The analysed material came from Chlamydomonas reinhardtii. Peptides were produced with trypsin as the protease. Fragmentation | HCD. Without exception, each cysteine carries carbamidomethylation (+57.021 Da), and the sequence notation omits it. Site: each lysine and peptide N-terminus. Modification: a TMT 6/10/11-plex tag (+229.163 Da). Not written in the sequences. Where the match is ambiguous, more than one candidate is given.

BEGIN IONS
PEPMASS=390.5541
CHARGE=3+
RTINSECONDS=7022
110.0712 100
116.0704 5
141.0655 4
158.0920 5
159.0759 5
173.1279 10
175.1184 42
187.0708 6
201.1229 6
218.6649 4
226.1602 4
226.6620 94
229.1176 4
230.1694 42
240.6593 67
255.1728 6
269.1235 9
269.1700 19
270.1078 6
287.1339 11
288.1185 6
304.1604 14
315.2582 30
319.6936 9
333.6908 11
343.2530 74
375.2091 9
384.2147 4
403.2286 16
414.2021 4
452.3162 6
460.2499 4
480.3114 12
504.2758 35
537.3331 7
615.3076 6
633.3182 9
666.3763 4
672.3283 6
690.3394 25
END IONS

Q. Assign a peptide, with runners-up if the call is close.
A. LHGETVER (firm)

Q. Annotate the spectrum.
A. 110.0712 = Imm-H, 158.0920 = y1-NH3, 159.0759 = internal GE-CO, 173.1279 = internal TV-CO, 175.1184 = y1, 187.0708 = internal GE, 201.1229 = internal TV, 229.1176 = internal VE, 230.1694 = intact tag, 240.6593 = b2++, 269.1700 = b3++, 270.1078 = internal GET-H2O, 287.1339 = y2-NH3, 288.1185 = internal GET, 304.1604 = y2, 315.2582 = a1, 333.6908 = b4++, 343.2530 = b1, 375.2091 = b5-H2O++, 384.2147 = b5++, 403.2286 = y3, 414.2021 = y7++, 452.3162 = a2, 480.3114 = b2, 504.2758 = y4, 537.3331 = b3, 615.3076 = y5-H2O, 633.3182 = y5, 666.3763 = b4, 672.3283 = y6-H2O, 690.3394 = y6

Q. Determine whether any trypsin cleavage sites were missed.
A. Missed cleavages: none.